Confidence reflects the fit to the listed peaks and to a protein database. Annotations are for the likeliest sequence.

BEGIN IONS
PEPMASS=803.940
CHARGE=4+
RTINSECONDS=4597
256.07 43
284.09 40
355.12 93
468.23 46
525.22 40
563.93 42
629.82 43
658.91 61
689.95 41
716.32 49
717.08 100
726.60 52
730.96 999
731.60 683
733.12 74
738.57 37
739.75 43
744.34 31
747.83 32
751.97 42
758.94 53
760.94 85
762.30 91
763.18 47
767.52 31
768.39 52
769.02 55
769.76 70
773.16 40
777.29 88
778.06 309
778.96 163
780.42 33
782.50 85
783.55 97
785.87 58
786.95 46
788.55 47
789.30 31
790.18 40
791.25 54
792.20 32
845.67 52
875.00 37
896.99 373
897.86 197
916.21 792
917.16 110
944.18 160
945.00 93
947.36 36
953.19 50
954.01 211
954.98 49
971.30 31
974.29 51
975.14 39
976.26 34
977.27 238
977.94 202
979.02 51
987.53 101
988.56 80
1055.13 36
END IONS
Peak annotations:
944.18	y17++
987.53	y18++
896.99	y25+++
916.21	y26+++
977.27	y28+++
284.09	b2+
355.12	b3+
468.23	b4+
525.22	b5+
780.42	b8+
762.30	b15++ or b8-H2O+
Putative peptide: (+57.02)-IIALGPTGAQFLSPVIVEIPHFASHGRGDR
Assignment confidence: 25%
Competing matches: something else (75%)
Observed mass: 3211.731 Da

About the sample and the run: The proteins were cleaved with trypsin. MS/MS fragmentation: CID. MS2 resolution: low (0.5 m/z tolerance).